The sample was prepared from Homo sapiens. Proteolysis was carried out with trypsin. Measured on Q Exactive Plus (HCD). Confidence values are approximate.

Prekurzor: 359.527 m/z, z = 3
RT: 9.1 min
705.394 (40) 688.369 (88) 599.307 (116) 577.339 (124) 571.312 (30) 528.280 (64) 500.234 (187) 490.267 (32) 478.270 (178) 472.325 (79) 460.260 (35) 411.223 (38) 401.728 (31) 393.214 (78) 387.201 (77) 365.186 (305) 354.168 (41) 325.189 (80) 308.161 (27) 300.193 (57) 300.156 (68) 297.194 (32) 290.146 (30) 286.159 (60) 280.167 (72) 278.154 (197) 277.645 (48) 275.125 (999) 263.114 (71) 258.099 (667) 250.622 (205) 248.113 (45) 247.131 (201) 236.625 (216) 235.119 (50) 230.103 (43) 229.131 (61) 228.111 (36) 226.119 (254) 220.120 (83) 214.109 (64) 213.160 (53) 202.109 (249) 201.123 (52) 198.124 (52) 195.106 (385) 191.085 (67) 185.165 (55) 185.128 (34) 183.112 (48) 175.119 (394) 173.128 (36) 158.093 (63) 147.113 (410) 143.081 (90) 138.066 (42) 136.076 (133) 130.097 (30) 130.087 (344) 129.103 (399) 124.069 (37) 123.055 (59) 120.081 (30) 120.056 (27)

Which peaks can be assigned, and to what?
147.113 y1+, 278.154 y2+, 365.186 y3+, 478.270 y4+, 577.339 y5+, 705.394 y6+, 401.728 y7++, 275.125 b2+, 138.066 b2++, 500.234 b4+, 250.622 b4++, 599.307 b5+, 300.156 b5++, 129.103 y1-H2O+, 130.087 y1-NH3+, 460.260 y4-H2O+, 280.167 y5-H2O++, 688.369 y6-NH3+, 393.214 y7-NH3++, 354.168 b3-H2O+, 247.131 a2+, 571.312 a5+, 173.128 int LS-CO, 183.112 int LS-H2O, 185.165 int VL-CO, 198.124 int PQ-CO, 201.123 int LS, 213.160 int VL, 226.119 int PQ, 235.119 int HP, 300.193 int VLS, 325.189 int PQV

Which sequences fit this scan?
HHPQVLSMK
Estimated confidence: 0.99
Next best: none in contention

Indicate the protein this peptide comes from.
Bifunctional purine biosynthesis protein ATIC (ATIC, P31939), residues 469 to 477.

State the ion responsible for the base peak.
For m/z 275.125, the assignment is b2+: the first 2 residues (HH), charge 1+.

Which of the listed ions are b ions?
b2, b4 and b5.